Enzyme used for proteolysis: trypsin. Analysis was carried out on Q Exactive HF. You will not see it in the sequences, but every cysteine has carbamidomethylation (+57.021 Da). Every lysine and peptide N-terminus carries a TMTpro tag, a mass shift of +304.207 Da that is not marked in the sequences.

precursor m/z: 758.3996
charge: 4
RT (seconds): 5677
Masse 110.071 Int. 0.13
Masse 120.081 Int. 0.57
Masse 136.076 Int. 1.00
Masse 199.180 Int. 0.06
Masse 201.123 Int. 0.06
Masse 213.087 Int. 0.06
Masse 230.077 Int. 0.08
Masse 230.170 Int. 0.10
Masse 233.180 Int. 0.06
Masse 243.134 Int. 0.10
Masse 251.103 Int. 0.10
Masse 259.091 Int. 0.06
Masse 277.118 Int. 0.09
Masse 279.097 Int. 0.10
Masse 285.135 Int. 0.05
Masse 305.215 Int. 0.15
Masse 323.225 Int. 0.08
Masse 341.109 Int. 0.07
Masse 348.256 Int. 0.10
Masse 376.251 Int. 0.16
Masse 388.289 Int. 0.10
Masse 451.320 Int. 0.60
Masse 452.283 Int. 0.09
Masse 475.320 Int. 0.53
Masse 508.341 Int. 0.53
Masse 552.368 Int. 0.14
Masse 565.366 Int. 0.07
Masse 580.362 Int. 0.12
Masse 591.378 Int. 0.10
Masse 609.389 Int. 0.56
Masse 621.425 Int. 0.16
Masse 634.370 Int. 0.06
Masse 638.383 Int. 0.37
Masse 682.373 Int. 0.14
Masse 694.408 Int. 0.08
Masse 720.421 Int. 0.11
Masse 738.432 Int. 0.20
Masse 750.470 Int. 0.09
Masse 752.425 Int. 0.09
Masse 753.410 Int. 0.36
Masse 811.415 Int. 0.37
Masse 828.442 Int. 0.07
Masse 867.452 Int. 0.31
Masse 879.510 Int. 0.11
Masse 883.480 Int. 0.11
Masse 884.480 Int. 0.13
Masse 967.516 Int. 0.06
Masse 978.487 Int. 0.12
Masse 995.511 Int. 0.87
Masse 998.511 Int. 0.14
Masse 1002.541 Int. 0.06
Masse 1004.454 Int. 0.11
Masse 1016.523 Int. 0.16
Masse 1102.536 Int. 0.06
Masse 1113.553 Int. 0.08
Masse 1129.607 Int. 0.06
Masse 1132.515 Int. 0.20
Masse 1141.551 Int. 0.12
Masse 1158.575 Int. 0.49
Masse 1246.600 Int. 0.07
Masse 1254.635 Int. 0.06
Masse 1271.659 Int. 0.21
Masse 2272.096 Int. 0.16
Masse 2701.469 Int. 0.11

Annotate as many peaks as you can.
451.320 (y1), 552.368 (y2), 609.389 (y3), 738.432 (y4), 1016.523 (y6), 1129.607 (y7), 376.251 (b1), 475.320 (b2), 638.383 (b3), 753.410 (b4), 867.452 (b5), 995.511 (b6), 1158.575 (b7), 1271.659 (b8), 591.378 (y3-H2O), 720.421 (y4-H2O), 883.480 (y5-H2O), 998.511 (y6-H2O), 978.487 (b6-NH3), 1141.551 (b7-NH3), 1254.635 (b8-NH3), 348.256 (a1), 967.516 (a6), 201.123 (int(SL)), 230.077 (int(DN)), 243.134 (int(LE)), 251.103 (int(YD-CO)), 279.097 (int(YD)), 136.076 (immonium Y), 305.215 (cleaved tag)

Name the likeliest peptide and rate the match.
AVYDNQYLLETSSLLDYEGTK - very strong

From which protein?
Protocadherin 9 (Pcdh9, A0A8I5ZK96), residues 413 to 433.